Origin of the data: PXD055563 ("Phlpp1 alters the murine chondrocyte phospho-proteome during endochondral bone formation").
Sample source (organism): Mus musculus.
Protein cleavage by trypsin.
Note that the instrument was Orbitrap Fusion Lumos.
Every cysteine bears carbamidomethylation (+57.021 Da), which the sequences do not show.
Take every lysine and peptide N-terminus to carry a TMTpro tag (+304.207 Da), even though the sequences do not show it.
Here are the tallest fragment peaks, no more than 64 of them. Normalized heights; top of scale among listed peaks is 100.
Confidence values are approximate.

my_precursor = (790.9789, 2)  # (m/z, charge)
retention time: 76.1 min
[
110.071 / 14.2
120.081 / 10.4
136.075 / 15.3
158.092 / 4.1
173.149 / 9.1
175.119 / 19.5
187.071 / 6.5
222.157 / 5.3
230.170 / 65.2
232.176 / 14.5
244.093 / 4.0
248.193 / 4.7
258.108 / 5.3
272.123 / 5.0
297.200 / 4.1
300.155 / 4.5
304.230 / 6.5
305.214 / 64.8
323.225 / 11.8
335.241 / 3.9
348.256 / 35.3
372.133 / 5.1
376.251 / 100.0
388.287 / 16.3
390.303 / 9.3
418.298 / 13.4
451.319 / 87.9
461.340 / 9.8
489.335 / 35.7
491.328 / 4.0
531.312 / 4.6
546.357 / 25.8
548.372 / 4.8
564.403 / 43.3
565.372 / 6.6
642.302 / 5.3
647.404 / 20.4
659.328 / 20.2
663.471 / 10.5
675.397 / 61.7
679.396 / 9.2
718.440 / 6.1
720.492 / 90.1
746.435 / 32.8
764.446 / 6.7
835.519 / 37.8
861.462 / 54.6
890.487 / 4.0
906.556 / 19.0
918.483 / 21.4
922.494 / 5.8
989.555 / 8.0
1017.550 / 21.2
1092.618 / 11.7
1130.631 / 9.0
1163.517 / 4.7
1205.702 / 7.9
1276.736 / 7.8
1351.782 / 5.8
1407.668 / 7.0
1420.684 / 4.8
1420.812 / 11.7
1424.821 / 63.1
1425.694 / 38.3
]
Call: ALGEAN(deam)GVLK
Certainty: high
Elemental formula: C58[13C]14H123N13[15N]4O21
Precursor mass error: +0.1 ppm
Bond coverage: 9 of 9
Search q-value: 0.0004
Neutral mass: 1579.943 Da
Peak annotations:
[
110.071 / 14.2 <?>
120.081 / 10.4 <?>
136.075 / 15.3 <?>
158.092 / 4.1 <?>
173.149 / 9.1 <?>
175.119 / 19.5 <?>
187.071 / 6.5 <internal GE>
222.157 / 5.3 <?>
230.170 / 65.2 <?>
232.176 / 14.5 <?>
244.093 / 4.0 <internal AN(deam)G>
248.193 / 4.7 <?>
258.108 / 5.3 <internal GEA>
272.123 / 5.0 <internal N(deam)GV>
297.200 / 4.1 <?>
300.155 / 4.5 <internal LGE>
304.230 / 6.5 <?>
305.214 / 64.8 <intact tag>
323.225 / 11.8 <?>
335.241 / 3.9 <?>
348.256 / 35.3 <a1>
372.133 / 5.1 <?>
376.251 / 100.0 <b1>
388.287 / 16.3 <?>
390.303 / 9.3 <?>
418.298 / 13.4 <?>
451.319 / 87.9 <y1>
461.340 / 9.8 <a2>
489.335 / 35.7 <b2>
491.328 / 4.0 <?>
531.312 / 4.6 <?>
546.357 / 25.8 <b3>
548.372 / 4.8 <?>
564.403 / 43.3 <y2>
565.372 / 6.6 <?>
642.302 / 5.3 <?>
647.404 / 20.4 <a4>
659.328 / 20.2 <?>
663.471 / 10.5 <y3>
675.397 / 61.7 <b4>
679.396 / 9.2 <?>
718.440 / 6.1 <a5>
720.492 / 90.1 <y4>
746.435 / 32.8 <b5>
764.446 / 6.7 <?>
835.519 / 37.8 <y5>
861.462 / 54.6 <b6>
890.487 / 4.0 <a7>
906.556 / 19.0 <y6>
918.483 / 21.4 <b7>
922.494 / 5.8 <?>
989.555 / 8.0 <a8>
1017.550 / 21.2 <b8>
1092.618 / 11.7 <y8>
1130.631 / 9.0 <b9>
1163.517 / 4.7 <?>
1205.702 / 7.9 <y9>
1276.736 / 7.8 <?>
1351.782 / 5.8 <?>
1407.668 / 7.0 <?>
1420.684 / 4.8 <?>
1420.812 / 11.7 <?>
1424.821 / 63.1 <?>
1425.694 / 38.3 <?>
]